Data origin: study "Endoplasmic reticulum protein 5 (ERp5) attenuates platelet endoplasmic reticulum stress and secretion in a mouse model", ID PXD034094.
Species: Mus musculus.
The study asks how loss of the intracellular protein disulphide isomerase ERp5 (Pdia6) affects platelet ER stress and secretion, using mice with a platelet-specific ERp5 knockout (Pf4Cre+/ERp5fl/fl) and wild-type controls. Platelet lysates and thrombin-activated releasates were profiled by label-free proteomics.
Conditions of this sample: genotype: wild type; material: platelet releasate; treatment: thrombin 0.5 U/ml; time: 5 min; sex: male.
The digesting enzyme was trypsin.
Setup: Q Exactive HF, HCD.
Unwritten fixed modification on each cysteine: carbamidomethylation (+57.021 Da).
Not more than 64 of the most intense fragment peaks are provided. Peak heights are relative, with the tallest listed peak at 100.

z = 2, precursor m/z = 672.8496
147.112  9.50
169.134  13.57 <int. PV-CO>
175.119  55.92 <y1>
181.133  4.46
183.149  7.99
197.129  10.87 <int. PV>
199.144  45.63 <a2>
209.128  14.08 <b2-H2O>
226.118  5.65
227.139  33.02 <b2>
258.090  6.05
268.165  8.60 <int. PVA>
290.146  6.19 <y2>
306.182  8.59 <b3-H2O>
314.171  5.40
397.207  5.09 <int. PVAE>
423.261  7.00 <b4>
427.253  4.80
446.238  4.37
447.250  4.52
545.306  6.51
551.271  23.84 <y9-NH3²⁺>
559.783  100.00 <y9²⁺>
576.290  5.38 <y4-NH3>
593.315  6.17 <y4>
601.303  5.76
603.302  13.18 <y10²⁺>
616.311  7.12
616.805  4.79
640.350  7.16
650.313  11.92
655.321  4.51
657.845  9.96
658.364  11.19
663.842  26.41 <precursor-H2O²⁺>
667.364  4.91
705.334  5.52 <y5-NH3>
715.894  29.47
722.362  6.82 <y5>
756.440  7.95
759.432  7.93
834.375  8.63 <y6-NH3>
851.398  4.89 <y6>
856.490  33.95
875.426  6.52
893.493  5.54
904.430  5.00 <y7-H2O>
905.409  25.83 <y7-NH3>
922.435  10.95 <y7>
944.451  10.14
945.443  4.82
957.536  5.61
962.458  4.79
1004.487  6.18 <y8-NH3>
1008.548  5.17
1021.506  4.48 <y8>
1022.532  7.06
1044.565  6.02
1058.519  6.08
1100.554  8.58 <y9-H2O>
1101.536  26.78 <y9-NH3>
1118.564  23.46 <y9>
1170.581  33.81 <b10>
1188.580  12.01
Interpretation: [+26.0157]-LSPVAEEFRDR (90%)
Monoisotopic mass: 1343.6834 Da
Precursor error: +1.0 ppm
Share of listed intensity explained: 66%
Bonds covered: 9 of 10
Source protein: Apolipoprotein A-I (Apoa1, Q00623)
Species: Mus musculus
Neutral mass: 1343.685 Da